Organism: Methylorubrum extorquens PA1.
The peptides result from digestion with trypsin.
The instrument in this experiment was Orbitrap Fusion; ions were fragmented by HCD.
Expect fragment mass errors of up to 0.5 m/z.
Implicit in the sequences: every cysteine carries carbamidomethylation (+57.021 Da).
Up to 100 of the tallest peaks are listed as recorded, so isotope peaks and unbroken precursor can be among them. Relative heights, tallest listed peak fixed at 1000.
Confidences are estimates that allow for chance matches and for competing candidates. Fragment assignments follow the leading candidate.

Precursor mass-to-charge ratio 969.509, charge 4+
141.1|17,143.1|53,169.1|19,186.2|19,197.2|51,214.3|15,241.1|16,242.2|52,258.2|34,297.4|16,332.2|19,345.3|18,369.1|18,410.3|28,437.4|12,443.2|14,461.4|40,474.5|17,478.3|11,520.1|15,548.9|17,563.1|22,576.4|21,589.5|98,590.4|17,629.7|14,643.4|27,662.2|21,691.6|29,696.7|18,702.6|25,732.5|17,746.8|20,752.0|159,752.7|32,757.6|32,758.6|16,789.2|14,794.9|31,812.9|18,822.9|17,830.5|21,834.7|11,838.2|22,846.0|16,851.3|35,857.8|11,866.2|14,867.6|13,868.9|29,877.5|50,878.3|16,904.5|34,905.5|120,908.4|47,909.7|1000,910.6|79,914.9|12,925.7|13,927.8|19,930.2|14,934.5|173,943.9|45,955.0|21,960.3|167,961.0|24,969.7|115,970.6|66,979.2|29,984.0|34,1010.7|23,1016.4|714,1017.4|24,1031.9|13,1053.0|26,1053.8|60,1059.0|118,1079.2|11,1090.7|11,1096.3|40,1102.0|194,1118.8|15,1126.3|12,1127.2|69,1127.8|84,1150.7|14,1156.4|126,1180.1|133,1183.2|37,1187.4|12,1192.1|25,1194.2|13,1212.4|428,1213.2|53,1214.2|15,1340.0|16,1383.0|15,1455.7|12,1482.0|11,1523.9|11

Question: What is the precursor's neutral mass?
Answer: The expression (m/z − 1.00728) × 4 evaluates to 3874.007 Da.

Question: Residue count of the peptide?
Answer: It has 37 residues.

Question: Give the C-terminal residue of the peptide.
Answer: Residue: arginine (R).

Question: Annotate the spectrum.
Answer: 934.5: y8+, 979.2: y18++, 1127.2: y21++ +PAQ, 752.0: y21+++, 794.9: y22+++ +E, 1059.0: y30+++, 1102.0: y31+++ +E, 1180.1: y33+++ +AY, 1212.4: y34+++ +P, 143.1: b2+ +AA, 242.2: b3+ +V, 410.3: b5+ +PA, 830.5: b8+ +YEQ, 960.3: b19++

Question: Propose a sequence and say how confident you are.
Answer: AAVPAYEQPAPAQAQEPAQAANGPYVPPRPQLARPPR, probability 99%

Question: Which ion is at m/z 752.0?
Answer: At m/z 752.0: y21+++, corresponding to the last 21 residues (PAQAANGPYVPPRPQLARPPR), charge 3+.

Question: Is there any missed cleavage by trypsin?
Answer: No, none.

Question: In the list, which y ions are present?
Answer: y8, y18, y21, y22, y30, y31, y33 and y34.

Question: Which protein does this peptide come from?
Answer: Cell division protein FtsZ (ftsZ, A0AAX3WBU7), residues 427 to 463.